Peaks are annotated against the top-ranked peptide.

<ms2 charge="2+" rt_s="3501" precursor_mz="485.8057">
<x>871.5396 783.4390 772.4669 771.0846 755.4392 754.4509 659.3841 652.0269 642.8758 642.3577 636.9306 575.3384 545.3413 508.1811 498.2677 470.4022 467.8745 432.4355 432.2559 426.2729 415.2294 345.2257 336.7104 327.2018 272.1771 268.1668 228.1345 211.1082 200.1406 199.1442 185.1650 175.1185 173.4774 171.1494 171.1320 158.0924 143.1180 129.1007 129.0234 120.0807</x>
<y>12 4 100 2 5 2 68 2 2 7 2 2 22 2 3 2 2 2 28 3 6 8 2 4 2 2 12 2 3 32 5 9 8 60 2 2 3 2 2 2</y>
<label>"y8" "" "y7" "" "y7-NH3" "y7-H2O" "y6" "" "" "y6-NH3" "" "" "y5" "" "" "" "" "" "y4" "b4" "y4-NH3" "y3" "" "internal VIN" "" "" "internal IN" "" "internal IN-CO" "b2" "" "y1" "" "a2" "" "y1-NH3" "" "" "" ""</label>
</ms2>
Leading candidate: VVINISGLR 0.99
Modifications: none
Molecular formula: C43H79N13O12
Calculated monoisotopic mass: 969.5971 Da
Precursor error: -0.3 ppm
Residues whose order the peaks leave open: G7-L8

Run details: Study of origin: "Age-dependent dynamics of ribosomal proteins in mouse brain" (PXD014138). Source organism: Mus musculus. Recorded for this sample: strain: CD-1 IGS. Digestion of the proteins employed trypsin. Note that the instrument was Orbitrap Fusion.